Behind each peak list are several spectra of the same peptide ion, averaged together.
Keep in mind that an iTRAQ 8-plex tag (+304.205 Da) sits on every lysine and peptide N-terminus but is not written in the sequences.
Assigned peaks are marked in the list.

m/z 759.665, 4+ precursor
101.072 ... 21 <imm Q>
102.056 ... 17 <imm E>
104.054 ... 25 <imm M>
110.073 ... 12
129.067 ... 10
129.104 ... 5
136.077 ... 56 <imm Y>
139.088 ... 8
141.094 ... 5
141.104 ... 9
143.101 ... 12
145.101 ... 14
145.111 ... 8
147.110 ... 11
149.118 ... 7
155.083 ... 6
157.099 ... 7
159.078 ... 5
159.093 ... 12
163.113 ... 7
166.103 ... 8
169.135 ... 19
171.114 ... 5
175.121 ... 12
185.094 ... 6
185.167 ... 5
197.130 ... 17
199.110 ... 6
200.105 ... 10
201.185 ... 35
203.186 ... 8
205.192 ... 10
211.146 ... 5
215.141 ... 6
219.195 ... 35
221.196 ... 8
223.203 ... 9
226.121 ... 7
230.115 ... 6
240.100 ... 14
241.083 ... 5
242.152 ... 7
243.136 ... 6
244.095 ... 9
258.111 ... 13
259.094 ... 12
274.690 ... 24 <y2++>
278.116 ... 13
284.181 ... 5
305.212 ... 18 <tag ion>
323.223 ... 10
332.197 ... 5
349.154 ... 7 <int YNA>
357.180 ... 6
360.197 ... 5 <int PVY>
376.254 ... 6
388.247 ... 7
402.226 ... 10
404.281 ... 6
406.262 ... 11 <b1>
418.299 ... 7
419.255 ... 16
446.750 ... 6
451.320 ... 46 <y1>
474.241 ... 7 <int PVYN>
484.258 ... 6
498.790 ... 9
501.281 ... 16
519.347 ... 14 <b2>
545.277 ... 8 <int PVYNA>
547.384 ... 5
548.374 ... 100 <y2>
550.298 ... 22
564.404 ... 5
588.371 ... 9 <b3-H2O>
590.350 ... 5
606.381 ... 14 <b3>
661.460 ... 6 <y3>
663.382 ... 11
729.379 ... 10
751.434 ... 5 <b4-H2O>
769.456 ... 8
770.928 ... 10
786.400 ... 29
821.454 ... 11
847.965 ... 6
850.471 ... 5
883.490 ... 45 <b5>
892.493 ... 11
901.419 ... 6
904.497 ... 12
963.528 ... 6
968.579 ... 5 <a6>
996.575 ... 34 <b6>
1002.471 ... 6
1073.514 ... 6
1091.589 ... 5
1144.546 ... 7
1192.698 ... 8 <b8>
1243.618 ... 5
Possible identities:
#1 TISYNLPVYNAFGMIEQEIPK (0.99)
Share of listed intensity explained: 39%
Bonds covered: 9 of 20
Taxon: Escherichia coli

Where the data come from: The specimen is from Escherichia coli. Acquired with HCD fragmentation.